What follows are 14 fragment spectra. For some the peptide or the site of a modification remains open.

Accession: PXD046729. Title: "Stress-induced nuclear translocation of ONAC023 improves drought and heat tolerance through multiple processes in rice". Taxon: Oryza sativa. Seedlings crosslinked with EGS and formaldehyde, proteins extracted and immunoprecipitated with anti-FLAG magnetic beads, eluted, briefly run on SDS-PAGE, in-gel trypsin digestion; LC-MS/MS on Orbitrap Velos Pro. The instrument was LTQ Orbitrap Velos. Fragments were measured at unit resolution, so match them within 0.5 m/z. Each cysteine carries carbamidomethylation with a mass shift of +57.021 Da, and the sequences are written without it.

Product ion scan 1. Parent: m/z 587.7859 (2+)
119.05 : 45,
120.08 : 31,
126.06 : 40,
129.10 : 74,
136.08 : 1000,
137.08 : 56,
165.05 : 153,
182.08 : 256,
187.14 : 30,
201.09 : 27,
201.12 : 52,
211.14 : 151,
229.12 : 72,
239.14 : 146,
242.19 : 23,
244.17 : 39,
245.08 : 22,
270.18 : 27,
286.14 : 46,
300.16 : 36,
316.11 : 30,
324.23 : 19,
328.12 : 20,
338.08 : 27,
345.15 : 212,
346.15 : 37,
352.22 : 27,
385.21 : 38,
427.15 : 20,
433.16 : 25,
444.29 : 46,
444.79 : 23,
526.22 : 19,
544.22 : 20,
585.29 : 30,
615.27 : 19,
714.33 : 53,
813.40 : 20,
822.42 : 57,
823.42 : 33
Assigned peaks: no ion series assigned
Shortlist: no peptide assigned

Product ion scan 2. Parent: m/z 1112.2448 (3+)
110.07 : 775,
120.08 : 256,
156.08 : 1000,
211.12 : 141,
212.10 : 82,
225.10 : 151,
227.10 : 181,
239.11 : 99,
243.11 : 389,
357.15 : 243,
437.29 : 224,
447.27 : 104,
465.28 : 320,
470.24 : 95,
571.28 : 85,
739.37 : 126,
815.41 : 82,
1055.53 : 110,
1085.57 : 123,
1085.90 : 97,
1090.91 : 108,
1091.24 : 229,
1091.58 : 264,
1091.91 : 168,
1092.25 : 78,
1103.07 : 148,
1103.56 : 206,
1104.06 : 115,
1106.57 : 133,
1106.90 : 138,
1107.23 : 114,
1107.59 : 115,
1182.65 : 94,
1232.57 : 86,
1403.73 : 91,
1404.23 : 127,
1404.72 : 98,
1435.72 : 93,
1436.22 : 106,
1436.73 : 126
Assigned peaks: no ion series assigned
Shortlist: no peptide assigned

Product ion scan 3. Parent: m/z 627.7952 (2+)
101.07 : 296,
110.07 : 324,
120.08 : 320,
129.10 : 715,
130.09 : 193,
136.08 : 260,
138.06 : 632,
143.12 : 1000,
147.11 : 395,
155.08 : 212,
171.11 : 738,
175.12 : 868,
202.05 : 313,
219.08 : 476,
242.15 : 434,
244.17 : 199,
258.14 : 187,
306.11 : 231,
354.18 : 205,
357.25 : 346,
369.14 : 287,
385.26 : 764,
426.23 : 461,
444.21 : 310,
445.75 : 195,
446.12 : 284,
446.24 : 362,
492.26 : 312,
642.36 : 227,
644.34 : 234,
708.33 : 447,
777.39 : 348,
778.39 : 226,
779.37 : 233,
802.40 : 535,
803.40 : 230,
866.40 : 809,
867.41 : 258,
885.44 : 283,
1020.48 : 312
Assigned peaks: no ion series assigned
Shortlist: unknown

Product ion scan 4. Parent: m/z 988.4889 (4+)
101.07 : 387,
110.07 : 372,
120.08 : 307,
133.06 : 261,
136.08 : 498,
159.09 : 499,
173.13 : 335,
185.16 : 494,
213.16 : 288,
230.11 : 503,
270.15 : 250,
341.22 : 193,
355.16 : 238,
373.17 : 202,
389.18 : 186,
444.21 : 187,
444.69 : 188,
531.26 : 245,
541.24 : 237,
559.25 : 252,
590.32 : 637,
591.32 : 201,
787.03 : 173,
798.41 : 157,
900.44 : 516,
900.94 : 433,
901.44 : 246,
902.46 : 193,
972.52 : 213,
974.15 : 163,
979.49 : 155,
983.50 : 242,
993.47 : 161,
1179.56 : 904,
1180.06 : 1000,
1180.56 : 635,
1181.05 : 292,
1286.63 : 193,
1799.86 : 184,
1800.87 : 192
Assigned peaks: no ion series assigned
Shortlist: none found

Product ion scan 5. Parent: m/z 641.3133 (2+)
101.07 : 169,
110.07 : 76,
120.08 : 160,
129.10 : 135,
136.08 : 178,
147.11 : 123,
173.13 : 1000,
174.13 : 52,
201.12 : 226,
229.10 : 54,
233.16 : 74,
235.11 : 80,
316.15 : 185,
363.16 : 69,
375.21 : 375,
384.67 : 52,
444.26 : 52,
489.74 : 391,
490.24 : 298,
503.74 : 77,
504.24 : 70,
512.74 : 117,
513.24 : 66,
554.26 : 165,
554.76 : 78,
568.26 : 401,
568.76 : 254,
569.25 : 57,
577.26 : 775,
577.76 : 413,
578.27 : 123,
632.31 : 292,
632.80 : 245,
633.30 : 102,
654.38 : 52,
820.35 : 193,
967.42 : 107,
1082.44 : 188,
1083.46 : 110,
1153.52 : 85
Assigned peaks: no ion series assigned
Shortlist: unassigned

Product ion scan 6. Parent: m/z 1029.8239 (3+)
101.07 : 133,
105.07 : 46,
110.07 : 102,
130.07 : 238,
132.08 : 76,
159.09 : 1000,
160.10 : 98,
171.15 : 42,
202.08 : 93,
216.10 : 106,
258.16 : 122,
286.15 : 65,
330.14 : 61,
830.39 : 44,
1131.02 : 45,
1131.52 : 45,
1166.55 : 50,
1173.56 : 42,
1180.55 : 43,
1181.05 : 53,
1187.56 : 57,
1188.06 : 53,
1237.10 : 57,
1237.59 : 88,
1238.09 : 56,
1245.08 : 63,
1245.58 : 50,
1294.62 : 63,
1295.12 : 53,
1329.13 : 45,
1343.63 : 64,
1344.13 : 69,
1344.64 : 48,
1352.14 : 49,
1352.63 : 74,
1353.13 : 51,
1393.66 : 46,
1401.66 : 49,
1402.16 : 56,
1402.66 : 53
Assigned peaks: no ion series assigned
Shortlist: no reliable match

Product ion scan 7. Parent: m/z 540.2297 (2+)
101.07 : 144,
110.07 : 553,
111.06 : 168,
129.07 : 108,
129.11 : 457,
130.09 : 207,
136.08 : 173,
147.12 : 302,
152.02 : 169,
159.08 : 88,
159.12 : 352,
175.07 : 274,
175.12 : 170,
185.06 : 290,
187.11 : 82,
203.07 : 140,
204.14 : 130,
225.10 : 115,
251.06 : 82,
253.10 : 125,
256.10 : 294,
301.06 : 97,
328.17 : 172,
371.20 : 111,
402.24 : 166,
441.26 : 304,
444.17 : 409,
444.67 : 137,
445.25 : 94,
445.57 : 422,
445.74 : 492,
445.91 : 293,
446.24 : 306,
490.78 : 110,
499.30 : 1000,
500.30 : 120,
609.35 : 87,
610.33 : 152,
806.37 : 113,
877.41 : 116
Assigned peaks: no ion series assigned
Shortlist: unknown

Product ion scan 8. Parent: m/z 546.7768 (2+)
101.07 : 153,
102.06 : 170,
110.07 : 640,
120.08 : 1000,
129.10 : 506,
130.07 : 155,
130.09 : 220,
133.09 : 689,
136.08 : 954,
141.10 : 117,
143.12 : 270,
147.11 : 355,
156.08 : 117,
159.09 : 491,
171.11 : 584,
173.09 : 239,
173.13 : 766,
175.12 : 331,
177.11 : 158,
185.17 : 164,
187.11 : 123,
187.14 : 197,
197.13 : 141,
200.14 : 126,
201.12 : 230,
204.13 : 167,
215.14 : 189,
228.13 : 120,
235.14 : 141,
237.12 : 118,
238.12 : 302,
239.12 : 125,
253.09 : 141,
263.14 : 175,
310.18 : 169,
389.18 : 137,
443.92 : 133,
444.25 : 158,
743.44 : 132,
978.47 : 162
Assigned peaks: no ion series assigned
Shortlist: unidentified

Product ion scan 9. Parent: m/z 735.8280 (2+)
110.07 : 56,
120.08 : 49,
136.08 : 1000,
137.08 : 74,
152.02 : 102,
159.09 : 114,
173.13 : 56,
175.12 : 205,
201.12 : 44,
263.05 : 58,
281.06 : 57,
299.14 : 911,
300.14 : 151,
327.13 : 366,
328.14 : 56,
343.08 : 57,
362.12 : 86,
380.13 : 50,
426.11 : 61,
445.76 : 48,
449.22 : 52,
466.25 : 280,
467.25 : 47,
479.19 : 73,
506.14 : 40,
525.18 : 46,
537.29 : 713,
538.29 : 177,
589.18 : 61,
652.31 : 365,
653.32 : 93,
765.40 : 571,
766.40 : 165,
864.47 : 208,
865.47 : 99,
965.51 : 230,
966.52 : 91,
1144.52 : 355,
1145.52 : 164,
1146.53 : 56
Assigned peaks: 136.08 immonium Y, 765.40 y5, 652.31 y4, 864.47 y6, 175.12 y1, 653.32 y4 isotope, 343.08 b3
Shortlist:
* DVKYVVLES(+79.97)T(+79.97)R isolated at M+2 | 95%
Modifications: phosphorylation on S9 and phosphorylation on T10
Cleavages seen: 5 of 10

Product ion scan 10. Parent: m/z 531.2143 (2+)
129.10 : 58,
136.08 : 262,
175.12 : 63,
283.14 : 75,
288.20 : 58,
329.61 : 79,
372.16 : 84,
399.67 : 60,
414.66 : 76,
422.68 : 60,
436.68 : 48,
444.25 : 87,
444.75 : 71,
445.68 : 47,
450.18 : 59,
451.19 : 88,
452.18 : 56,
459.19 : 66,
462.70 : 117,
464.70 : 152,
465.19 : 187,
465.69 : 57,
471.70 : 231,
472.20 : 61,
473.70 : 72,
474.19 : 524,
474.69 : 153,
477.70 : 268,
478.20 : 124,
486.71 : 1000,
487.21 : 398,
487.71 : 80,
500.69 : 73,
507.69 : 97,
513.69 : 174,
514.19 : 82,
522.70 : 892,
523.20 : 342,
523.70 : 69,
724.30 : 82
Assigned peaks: no ion series assigned
Shortlist: no peptide assigned

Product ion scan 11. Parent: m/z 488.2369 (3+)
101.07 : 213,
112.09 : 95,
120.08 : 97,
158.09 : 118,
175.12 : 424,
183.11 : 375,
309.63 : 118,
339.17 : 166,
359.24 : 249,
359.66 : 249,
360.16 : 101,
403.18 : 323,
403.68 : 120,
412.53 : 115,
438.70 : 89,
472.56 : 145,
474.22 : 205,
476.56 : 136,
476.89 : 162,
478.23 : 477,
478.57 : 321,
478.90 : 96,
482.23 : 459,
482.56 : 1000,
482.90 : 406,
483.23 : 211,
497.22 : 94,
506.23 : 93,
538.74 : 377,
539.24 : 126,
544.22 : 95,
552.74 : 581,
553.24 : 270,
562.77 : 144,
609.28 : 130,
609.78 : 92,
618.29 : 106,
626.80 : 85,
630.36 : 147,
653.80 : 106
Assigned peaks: 552.74 y8 2+, 482.23 precursor-H2O 3+, 175.12 y1, 538.74 b9-H3PO4 2+, 359.24 y5 2+, 609.28 y9 2+, 158.09 y1-NH3, 618.29 y4, 497.22 b8-H2O 2+, 506.23 b8 2+
Shortlist:
* EDLKCVVS(+79.97)YLR isolated at M+1 | 60%
* EDLKCVVSY(+79.97)LR isolated at M+1 | 35%
The fragments leave the site open.

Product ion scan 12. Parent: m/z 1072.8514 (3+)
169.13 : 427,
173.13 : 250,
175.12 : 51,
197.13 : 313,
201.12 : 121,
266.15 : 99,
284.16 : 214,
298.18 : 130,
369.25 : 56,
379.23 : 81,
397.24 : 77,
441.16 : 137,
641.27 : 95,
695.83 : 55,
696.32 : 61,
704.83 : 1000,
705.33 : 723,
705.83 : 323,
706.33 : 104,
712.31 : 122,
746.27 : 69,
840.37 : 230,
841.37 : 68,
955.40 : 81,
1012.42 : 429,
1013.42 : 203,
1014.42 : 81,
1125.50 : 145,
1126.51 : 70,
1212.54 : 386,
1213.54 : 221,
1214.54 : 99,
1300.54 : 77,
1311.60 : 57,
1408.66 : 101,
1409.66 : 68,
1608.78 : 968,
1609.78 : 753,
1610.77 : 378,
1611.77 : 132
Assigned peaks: no ion series assigned
Shortlist: unassigned

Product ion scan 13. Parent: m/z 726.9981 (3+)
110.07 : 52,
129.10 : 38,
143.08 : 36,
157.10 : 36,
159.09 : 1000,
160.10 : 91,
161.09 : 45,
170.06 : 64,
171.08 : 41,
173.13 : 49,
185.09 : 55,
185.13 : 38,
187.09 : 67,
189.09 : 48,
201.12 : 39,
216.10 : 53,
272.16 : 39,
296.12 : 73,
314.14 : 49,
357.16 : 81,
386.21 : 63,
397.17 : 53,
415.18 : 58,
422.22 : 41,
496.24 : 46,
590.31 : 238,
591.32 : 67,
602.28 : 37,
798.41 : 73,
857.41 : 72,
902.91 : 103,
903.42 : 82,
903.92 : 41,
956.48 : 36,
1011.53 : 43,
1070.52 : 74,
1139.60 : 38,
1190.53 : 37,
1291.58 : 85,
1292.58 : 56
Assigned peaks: no ion series assigned
Shortlist: no peptide assigned

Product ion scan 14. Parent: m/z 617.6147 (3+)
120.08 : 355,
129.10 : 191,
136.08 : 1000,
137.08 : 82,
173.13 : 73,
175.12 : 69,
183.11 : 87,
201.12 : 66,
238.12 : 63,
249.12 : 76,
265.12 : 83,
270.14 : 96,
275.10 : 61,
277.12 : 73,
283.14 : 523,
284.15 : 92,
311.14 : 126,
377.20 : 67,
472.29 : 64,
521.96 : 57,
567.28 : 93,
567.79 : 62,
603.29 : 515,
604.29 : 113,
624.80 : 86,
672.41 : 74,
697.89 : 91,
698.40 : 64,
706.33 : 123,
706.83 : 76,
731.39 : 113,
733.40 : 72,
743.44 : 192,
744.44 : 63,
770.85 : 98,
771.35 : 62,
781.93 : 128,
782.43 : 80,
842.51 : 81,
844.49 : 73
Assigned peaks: no ion series assigned
Shortlist: not identified